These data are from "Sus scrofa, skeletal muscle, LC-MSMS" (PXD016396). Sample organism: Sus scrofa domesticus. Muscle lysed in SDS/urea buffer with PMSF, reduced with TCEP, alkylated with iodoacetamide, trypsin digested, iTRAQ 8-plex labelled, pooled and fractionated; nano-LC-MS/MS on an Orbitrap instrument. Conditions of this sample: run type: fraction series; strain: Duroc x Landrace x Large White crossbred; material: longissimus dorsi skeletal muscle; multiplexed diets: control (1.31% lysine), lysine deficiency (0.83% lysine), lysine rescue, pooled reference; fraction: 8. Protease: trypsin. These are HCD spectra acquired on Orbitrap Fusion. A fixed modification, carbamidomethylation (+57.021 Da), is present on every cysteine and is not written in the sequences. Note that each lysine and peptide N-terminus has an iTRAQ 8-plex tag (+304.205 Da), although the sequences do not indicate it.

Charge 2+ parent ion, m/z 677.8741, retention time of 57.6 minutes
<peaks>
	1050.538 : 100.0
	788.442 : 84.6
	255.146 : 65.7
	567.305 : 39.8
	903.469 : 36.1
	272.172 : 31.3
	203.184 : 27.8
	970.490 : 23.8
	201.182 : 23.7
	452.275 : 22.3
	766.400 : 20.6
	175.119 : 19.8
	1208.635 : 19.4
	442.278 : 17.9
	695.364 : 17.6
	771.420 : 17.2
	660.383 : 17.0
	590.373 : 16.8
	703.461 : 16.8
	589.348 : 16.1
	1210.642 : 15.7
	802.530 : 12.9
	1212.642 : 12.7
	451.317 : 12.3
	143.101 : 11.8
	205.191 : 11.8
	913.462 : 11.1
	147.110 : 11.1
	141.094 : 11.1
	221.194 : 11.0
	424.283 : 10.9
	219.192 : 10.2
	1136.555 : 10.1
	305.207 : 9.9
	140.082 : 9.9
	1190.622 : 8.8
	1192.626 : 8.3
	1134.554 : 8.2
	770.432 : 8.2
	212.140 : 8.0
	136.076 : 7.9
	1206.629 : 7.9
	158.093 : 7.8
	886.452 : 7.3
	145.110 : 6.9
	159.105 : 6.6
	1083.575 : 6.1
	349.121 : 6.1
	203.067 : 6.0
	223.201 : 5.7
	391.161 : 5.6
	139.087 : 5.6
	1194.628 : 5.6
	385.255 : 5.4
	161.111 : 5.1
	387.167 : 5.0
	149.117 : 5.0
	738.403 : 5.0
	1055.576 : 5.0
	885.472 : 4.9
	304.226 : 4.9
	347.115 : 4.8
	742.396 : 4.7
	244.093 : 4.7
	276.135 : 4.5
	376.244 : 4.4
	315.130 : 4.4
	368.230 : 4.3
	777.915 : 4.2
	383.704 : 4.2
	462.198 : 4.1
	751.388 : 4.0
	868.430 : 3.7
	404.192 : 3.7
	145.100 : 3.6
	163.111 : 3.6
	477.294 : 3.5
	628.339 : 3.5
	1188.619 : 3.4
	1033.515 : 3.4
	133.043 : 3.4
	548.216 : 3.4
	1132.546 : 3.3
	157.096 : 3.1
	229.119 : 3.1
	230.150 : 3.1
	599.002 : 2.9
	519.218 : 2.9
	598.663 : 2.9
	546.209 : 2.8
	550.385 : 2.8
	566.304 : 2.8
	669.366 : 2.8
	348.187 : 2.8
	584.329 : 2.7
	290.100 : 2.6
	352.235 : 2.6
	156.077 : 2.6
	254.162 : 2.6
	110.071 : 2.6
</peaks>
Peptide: FDQAFGLPR
Estimated probability: 99%
PTMs: only the fixed ones
Elemental formula: C56[13C]7H95N16[15N]O16
Precursor error: -0.8 ppm
Intensity explained: 47%
Backbone bonds with an ion: 8 of 8
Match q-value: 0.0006
Order not fixed by the main ion series: none
Ions assigned: 158.093 [y1-NH3]; 175.119 [y1]; 244.093 [internal DQ]; 254.162 [y2-H2O]; 255.146 [y2-NH3]; 272.172 [y2]; 276.135 [internal AFG]; 315.130 [internal DQA]; 368.230 [y3-NH3]; 385.255 [y3]; 404.192 [internal QAFG]; 424.283 [a1]; 442.278 [y4]; 452.275 [b1]; 462.198 [internal DQAF]; 567.305 [b2]; 589.348 [y5]; 660.383 [y6]; 669.366 [p-NH3²⁺]; 695.364 [b3]; 766.400 [b4]; 771.420 [y7-NH3]; 788.442 [y7]; 885.472 [y8-H2O]; 886.452 [y8-NH3]; 903.469 [y8]; 913.462 [b5]; 970.490 [b6]; 1055.576 [a7]; 1083.575 [b7]